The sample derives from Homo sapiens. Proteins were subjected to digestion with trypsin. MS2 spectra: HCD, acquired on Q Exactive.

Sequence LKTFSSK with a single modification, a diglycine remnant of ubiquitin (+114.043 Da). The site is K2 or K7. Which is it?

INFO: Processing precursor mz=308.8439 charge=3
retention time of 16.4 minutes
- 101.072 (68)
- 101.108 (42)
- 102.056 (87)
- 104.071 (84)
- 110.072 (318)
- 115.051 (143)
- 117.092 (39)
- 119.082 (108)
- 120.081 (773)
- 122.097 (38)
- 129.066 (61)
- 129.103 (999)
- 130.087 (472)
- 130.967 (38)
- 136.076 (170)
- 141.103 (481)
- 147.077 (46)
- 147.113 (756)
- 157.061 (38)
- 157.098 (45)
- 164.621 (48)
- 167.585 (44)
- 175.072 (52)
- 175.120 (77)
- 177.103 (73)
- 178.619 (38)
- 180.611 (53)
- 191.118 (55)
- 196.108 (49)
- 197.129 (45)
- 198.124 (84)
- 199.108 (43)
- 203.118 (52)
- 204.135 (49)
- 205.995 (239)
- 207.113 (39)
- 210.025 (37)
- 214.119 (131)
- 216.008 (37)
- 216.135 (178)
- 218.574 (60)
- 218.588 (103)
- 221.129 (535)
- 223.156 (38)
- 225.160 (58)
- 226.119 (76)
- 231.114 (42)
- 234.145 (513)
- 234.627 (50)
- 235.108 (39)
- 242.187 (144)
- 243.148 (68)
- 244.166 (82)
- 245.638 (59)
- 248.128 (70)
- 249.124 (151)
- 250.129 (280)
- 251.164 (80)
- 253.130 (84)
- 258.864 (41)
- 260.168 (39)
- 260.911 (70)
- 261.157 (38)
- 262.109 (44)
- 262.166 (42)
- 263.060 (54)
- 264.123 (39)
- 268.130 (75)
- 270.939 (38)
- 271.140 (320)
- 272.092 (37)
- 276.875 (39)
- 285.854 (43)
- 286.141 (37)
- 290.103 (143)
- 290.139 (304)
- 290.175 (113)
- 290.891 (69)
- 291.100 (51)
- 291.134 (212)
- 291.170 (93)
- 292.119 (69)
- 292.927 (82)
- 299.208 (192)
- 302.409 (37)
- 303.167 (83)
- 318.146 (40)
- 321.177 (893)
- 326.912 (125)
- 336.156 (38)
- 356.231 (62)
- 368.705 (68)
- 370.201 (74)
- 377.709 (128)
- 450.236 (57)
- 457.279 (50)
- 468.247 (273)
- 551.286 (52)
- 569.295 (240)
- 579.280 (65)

So it is K2: LK[GG]TFSSK. A fit to y1 at 147.113, y2 at 234.145 and y3 at 321.177 is obtained with K2 and not with K7.

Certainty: 99%
Peak annotations:
y1 147.113
y2 234.145
y3 321.177
y4 468.247
y4(2+) 234.627
y5 569.295
b2 356.231
b2(2+) 178.619
b3 457.279
y1-18 129.103
y1-17 130.087
y2-18 216.135
y4-18 450.236
y5-18 551.286
precursor-17(3+) 303.167
internal TFS-18 318.146
internal TFS 336.156
immonium K 101.108
immonium F 120.081